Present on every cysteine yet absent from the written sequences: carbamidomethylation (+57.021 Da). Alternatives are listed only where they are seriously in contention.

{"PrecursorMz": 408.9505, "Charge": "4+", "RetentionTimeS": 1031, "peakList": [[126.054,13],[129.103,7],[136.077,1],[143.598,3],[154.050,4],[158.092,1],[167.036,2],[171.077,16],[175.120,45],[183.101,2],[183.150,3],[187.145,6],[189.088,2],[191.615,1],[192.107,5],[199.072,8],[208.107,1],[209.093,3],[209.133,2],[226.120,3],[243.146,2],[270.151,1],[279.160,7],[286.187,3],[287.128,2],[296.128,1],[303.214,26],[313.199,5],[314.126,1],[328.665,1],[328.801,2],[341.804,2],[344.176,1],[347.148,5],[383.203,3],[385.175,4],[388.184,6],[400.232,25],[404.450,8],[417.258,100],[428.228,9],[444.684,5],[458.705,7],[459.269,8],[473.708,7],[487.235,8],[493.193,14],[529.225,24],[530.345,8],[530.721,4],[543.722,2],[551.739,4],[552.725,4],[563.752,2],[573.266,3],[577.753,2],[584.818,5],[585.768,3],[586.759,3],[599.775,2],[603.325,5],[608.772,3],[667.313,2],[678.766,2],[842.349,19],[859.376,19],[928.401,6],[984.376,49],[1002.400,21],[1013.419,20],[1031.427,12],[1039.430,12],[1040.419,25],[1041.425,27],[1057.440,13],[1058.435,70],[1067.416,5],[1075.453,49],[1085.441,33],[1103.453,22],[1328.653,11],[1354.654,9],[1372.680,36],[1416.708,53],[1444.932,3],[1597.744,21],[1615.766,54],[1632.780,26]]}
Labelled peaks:
* 417.258 = y3
* 984.376 = b9-18
* 1075.453 = a10
* 175.120 = y1
* 1085.441 = b10-18
* 1632.780 = parent
* 303.214 = y2
* 400.232 = y3-17
* 1103.453 = b10
* 1002.400 = b9
* 493.193 = b9-17^2
* 404.450 = parent-18^4
* 530.345 = y4
* 444.684 = b8^2
* 584.818 = y10^2
* 286.187 = y2-17
* 143.598 = y2-17^2
* 608.772 = b11^2
* 599.775 = b11-18^2
* 209.133 = y3^2
* 543.722 = b10-17^2
* 158.092 = y1-17
Putative peptide: ESPLHGTQNTINKR with a calcium ion in place of two protons (+37.947 Da) (unlocalised)
Match confidence: 0.90
Taxon: Gallus gallus

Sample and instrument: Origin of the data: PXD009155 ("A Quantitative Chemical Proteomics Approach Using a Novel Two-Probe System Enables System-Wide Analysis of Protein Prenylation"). The study covers Homo sapiens and Mus musculus. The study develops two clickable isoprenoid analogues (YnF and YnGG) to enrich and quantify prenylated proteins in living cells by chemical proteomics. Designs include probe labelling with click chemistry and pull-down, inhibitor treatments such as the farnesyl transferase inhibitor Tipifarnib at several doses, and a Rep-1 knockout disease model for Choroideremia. Protease used: trypsin. Mass spectrometer used: Q Exactive.